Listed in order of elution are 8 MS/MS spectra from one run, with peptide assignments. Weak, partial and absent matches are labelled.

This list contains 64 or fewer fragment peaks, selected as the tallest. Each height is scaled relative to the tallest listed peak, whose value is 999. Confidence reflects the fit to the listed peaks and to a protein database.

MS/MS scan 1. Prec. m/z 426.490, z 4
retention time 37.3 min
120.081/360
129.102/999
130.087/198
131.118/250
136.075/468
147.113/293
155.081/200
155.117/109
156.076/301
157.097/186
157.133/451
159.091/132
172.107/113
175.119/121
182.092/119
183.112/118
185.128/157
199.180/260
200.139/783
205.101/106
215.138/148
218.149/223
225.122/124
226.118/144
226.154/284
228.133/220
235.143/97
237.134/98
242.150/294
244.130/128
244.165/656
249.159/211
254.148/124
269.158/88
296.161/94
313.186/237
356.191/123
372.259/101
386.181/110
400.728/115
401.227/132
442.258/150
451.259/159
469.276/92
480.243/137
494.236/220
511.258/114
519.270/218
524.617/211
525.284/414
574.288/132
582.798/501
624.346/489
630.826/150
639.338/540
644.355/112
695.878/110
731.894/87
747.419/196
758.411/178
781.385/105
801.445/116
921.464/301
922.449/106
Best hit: IQALLDKYNE(me)EKPK
ID confidence: 45%
Next best: IQALLDKYNEE(me)KPK (45%)
The fragments leave the site open.
Interpreted peaks under the best match: y1-H2O at 129.10; y1-NH3 at 130.09; imm Y at 136.08; y1 at 147.11; b2-NH3 at 225.12; y2-H2O at 226.15; b2 at 242.15; y2 at 244.17; b3-NH3 at 296.16; b3 at 313.19; y3 at 372.26; y8 2+ at 525.28; y9-NH3 2+ at 574.29; y9 2+ at 582.80; y10-NH3 2+ at 630.83; y10 2+ at 639.34; y5 at 644.36; y11 2+ at 695.88; y6 at 758.41; y7 at 921.46

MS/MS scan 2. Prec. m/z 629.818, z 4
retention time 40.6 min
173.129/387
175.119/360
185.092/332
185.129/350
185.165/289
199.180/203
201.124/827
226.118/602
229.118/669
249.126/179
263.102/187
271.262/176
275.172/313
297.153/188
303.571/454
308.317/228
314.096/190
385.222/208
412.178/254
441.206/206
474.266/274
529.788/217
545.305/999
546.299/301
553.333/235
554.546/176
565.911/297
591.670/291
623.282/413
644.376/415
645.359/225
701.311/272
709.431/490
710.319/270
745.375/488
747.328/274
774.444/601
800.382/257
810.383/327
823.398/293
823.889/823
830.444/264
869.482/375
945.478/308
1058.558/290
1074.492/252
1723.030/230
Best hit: VEQVKFDAM(ox)SMHVQPQVAAQQK as its M+1 isotope
ID confidence: 60%
Next best: VEQVKFDAMSM(ox)HVQPQVAAQQK as its M+1 isotope (30%)
The fragments leave the site open.
Interpreted peaks under the best match: a2 at 201.12; b2 at 229.12; y2 at 275.17; y3-H2O at 385.22; y4 at 474.27; y5 at 545.31; y6 at 644.38; b12-H2O 2+ at 701.31; b12 2+ at 710.32; b14 2+ at 823.89; y8 at 869.48

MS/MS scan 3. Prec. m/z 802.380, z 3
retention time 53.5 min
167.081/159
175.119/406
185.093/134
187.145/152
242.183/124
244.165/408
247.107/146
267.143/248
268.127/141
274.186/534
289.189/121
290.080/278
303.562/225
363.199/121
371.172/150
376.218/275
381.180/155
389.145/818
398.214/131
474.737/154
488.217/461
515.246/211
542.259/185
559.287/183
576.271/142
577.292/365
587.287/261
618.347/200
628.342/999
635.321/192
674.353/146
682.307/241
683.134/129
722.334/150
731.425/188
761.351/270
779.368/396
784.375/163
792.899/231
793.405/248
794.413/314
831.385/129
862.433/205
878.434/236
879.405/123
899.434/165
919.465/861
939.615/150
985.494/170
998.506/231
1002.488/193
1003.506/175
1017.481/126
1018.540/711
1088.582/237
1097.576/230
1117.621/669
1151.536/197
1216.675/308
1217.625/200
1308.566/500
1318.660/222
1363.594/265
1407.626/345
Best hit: GRTEAIPC(pam)VVGDEEVW(ox)TSDVR
ID confidence: 90%
Matched intensity: 32%
Interpreted peaks: y1 at 175.12; y2 at 274.19; b7 2+ at 363.20; int. PC(pam)V at 371.17; y6-H2O 2+ at 381.18; y5-H2O at 559.29; y5 at 577.29; b6 at 628.34; b12 2+ at 635.32; y6-H2O at 761.35; y6 at 779.37; y7 at 878.43; b8 at 899.43; b9 at 998.51; b10 at 1097.58; y11 at 1308.57; y12 at 1407.63

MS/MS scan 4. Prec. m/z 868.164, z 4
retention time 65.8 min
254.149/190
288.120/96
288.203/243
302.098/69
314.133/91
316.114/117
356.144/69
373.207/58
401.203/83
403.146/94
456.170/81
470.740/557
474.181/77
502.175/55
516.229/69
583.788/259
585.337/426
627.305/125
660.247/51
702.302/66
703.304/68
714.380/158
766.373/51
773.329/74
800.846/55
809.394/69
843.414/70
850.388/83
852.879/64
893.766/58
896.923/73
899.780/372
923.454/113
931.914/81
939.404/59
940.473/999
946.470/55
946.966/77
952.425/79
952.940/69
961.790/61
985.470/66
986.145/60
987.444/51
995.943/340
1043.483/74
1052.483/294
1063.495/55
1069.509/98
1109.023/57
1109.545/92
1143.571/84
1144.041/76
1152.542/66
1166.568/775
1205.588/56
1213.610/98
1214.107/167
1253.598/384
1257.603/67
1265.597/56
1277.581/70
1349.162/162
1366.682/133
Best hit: no confident match

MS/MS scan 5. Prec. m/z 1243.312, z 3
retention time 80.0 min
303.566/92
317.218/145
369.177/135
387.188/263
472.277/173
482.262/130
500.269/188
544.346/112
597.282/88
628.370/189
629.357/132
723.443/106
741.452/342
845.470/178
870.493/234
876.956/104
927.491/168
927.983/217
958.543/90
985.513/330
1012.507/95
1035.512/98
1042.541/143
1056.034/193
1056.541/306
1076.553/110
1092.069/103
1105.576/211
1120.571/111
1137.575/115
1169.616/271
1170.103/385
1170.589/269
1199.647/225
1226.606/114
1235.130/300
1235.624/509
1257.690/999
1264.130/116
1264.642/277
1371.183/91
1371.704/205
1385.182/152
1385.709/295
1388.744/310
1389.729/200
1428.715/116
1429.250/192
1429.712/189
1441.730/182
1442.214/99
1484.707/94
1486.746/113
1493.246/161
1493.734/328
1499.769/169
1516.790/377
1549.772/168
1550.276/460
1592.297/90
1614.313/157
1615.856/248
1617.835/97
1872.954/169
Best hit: LGSELKLEDTLWTGLTDTHVQMPMAITAENLAVK as its M+2 isotope
ID confidence: 99%
Matched intensity: 76%
Interpreted peaks: y3 at 317.22; b4-H2O at 369.18; b4 at 387.19; a5 at 472.28; b5-H2O at 482.26; b5 at 500.27; y5 at 544.35; b6 at 628.37; y12 2+ at 629.36; b7-H2O at 723.44; b7 at 741.45; y8 at 845.47; b8 at 870.49; y16 2+ at 876.96; y17 2+ at 927.49; b17-H2O 2+ at 927.98; y9 at 958.54; b9 at 985.51; y19 2+ at 1035.51; b19 2+ at 1056.03; b19 2+ isotope at 1056.54; y20 2+ at 1092.07; b20 2+ at 1105.58; y21 2+ at 1120.57; b21 2+ at 1169.62; b11 at 1199.65; b22-NH3 2+ at 1226.61; b22 2+ at 1235.13; b22 2+ isotope at 1235.62; y12 at 1257.69; y23 2+ at 1264.13; y23 2+ isotope at 1264.64; y25 2+ at 1371.18; y13-NH3 at 1371.70; b12 at 1385.71; y13 at 1388.74; y26 2+ at 1428.72; y27-NH3 2+ at 1484.71; y27 2+ at 1493.25; y14-NH3 at 1499.77; y14 at 1516.79; y28 2+ at 1549.77; y28 2+ isotope at 1550.28; y15 at 1615.86; b17 at 1872.95

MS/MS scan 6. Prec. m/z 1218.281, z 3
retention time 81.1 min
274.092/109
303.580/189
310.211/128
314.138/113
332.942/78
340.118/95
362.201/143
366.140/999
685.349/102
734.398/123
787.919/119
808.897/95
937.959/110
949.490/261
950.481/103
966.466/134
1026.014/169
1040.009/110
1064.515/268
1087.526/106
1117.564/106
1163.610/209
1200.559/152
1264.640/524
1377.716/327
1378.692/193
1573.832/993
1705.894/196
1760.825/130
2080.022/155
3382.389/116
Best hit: LPDTVSAIMDRWTLQM(ox)GFPVITVDTNTGTISQK as its M+1 isotope
ID confidence: 40%
Next best: LPDTVSAIM(ox)DRWTLQMGFPVITVDTNTGTISQK as its M+1 isotope (40%); LPDTVSAIMDRW(ox)TLQMGFPVITVDTNTGTISQK as its M+1 isotope (10%)
The fragments leave the site open.
Interpreted peaks under the best match: int. PVI at 310.21; y3 at 362.20; y7 at 734.40; b16 2+ at 937.96; y9 at 949.49; b17 2+ at 966.47; b18 2+ at 1040.01; y10 at 1064.52; y12 at 1264.64; y13 at 1377.72; y15 at 1573.83

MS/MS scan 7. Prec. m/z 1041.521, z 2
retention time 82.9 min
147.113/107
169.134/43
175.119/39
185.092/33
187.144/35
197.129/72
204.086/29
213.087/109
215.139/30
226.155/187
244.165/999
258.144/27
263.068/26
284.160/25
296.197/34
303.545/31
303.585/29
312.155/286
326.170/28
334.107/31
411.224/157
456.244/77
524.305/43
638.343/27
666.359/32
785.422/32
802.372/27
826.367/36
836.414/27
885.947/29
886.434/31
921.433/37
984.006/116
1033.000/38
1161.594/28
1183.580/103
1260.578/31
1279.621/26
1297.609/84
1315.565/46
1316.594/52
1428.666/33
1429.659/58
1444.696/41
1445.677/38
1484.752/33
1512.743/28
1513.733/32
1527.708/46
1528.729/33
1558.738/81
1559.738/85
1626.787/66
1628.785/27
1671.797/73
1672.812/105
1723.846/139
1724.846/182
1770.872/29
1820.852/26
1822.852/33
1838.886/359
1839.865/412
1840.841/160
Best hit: no confident match

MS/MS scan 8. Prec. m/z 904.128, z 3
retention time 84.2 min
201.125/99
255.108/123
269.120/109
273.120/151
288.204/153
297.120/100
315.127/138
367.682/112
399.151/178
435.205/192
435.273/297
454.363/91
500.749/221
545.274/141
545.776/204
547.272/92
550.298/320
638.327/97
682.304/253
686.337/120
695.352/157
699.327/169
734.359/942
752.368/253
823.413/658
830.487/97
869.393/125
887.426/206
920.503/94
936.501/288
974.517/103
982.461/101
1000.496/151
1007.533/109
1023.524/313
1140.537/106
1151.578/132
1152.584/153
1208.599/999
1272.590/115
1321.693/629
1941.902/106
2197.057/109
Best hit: QDATSTITSIASNVIGQSLAW(ox)DFIR
ID confidence: 40%
Next best: none of these (60%)
Interpreted peaks: int. SI at 201.13; int. ASN-H2O at 255.11; int. ASN at 273.12; y2 at 288.20; b3-H2O at 297.12; b3 at 315.13; y5-H2O 2+ at 367.68; b4-NH3 at 399.15; y3 at 435.27; y4 at 550.30; b7-H2O at 699.33; y5-H2O at 734.36; y5 at 752.37; y6 at 823.41; b9-H2O at 887.43; y7 at 936.50; b10-H2O at 1000.50; y8 at 1023.52; y9 at 1151.58; y9 isotope at 1152.58; y10 at 1208.60; b13-H2O at 1272.59; y11 at 1321.69

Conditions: The sample material stems from Bos taurus. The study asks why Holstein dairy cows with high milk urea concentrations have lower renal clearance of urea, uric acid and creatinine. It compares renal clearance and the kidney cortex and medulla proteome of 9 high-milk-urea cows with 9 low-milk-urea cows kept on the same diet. The peptides result from digestion with trypsin. The instrument was Q Exactive HF.